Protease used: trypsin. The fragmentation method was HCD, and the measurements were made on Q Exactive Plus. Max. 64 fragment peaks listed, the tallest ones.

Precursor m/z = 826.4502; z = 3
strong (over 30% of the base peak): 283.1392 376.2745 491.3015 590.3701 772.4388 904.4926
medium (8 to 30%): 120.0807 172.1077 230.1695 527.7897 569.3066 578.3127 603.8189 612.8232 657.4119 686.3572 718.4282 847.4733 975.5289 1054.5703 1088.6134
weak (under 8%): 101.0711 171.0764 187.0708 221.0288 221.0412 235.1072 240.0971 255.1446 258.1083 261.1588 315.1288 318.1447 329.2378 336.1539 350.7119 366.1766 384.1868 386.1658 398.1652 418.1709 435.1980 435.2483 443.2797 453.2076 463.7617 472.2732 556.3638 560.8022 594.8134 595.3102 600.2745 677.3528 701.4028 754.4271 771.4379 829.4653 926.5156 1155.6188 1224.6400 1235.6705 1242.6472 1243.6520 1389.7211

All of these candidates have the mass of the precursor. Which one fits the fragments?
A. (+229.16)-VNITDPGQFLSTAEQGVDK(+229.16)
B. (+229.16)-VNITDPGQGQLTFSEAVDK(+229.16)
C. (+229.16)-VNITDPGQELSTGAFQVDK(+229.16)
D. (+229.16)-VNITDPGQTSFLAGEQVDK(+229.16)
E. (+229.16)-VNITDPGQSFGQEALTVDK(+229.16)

Answer D: (+229.16)-VNITDPGQTSFLAGEQVDK(+229.16). Totals of matched b and y ions: 12 for A, 10 for B, 11 for C, 19 for D and 10 for E.

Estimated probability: 99%
Peak identities: Imm-Q = 101.07 | Imm-F = 120.08 | internal-GE = 187.07 | intact tag = 230.17 | internal-SF = 235.11 | internal-EQ-H2O = 240.10 | internal-EQ = 258.11 | internal-FL = 261.16 | internal-PGQ = 283.14 | internal-GEQ = 315.13 | internal-TSF-H2O = 318.14 | b1 = 329.24 | internal-TSF = 336.15 | y4-H2O 2+ = 350.71 | y1 = 376.27 | internal-PGQT = 384.19 | internal-AGEQ = 386.17 | internal-DPGQ = 398.17 | b2 = 443.28 | y2 = 491.30 | b3 = 556.36 | y3 = 590.37 | b4 = 657.41 | y4-NH3 = 701.40 | y4 = 718.43 | b5-H2O = 754.43 | b5 = 772.44 | y5-H2O = 829.47 | y5 = 847.47 | y6 = 904.49 | b7 = 926.52 | y7 = 975.53 | b8 = 1054.57 | y8 = 1088.61 | b9 = 1155.62 | b10-H2O = 1224.64 | y9 = 1235.67 | b10 = 1242.65 | b10 iso1 = 1243.65 | b11 = 1389.72